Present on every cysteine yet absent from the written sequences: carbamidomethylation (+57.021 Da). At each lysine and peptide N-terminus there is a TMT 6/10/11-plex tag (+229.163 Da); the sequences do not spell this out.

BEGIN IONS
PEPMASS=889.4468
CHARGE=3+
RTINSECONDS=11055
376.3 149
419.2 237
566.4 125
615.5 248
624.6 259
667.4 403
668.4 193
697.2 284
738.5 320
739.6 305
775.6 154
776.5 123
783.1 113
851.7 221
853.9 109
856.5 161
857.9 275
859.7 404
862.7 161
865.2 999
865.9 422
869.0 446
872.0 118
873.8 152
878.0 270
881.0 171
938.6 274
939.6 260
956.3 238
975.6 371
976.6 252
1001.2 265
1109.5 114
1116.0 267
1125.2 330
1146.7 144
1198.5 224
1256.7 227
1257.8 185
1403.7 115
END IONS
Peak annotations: {"y3": 419.2, "y4": 566.4, "y5": 667.4, "y6": 738.5, "y8": 938.6, "y11": 1256.7, "b5": 775.6, "b7": 975.6, "b9": 1146.7, "b10(2+)": 624.6, "b14(2+)": 865.2, "b20(2+)": 1198.5, "b11-H2O(2+)": 697.2, "b16-H2O(2+)": 956.3, "y5 isotope": 668.4, "b7 isotope": 976.6, "y11 isotope": 1257.8}
Potential peptides:
- QFAAQTVGNTYGNFSLATM(+15.99)FPR (probable)
Modifications: oxidation on M19; Molecular formula: C117[13C]4H181N30[15N]O35S; Calculated monoisotopic mass: 2665.3162 Da; Precursor error: +0.9 ppm; Share of listed intensity explained: 48%; Source protein: UBX domain-containing protein 4 (UBXN4, Q92575); Location: 347-368; Order not fixed by the main ion series: Q1-Q5, T6-V7, G8-N9, G12-F14, S15-L16, P21-R22

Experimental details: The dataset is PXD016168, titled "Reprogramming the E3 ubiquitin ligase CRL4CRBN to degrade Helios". The biological material was derived from Homo sapiens. The protease here was trypsin. Instrument used: Orbitrap Fusion Lumos. Fragmentation used: CID. Expect fragment mass errors of up to 0.5 m/z.